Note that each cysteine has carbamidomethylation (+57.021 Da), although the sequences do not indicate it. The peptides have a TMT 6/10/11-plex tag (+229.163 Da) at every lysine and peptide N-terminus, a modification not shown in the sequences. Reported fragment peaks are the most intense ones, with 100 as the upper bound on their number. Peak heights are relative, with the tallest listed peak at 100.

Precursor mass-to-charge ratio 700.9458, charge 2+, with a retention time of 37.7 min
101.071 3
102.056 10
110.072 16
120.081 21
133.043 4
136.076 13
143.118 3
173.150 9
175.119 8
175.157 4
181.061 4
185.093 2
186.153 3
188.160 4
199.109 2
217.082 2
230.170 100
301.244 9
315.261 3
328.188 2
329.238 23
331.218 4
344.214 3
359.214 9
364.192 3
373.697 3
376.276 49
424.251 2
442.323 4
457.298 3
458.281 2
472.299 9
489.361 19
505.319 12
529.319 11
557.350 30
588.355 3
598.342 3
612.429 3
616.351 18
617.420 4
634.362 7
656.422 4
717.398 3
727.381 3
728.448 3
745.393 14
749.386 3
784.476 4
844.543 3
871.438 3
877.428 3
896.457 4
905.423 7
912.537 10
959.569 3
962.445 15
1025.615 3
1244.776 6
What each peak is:
ion	m/z
y1	376.276
y2	489.361
y3	617.420
y5	844.543
y6	959.569
b1	329.238
b2	442.323
b3	557.350
b4	656.422
b5	784.476
b6	912.537
b7	1025.615
y4-NH3	728.448
a1	301.244
LDV internal	328.188
Imm-Q	101.071
whole tag	230.170
Shortlist:
  VLDVQQIK, probability 0.99
Formula: C58[13C]8H115N13[15N]2O17; Calculated mass: 1399.8804 Da; Cleavages seen: 7 of 7; Taxon: Danio rerio; Neutral mass: 1399.877 Da; Order taken from the database: none

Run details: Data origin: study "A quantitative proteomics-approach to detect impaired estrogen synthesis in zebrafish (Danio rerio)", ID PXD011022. The sample under study is from Danio rerio. Sample conditions: material: testis; time: 21 days exposure. Cleaved with trypsin. Instrument = Q Exactive.